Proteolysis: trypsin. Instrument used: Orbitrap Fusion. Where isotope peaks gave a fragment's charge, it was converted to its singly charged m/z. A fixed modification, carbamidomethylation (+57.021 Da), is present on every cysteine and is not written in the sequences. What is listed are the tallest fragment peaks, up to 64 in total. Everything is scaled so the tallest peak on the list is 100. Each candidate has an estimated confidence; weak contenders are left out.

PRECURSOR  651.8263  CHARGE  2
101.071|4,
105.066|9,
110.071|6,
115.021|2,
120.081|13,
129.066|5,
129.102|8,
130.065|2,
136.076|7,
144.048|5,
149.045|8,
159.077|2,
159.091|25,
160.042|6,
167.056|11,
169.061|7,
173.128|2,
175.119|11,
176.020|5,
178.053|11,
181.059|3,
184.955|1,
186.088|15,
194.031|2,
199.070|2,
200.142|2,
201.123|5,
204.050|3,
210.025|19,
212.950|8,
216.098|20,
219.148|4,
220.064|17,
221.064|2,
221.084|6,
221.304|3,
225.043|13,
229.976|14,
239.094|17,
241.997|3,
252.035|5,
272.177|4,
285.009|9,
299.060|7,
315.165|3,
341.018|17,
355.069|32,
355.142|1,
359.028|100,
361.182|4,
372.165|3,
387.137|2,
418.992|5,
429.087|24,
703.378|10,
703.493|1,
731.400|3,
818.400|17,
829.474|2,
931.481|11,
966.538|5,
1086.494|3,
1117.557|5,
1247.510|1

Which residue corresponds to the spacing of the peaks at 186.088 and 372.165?
With a residue mass of 186.079, tryptophan (W) matches the gap of 186.077.

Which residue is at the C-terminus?
R (arginine).

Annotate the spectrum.
101.071 Imm-Q | 159.091 Imm-W | 169.061 b2-NH3+ | 175.119 y1+ | 186.088 b2+ | 355.142 b3-NH3+ | 361.182 y3+ | 372.165 b3+ | 703.378 y6+ | 818.400 y7+ | 931.481 y8+ | 1117.557 y9+

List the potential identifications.
GQWLDTQLADR
ID confidence: high, 99%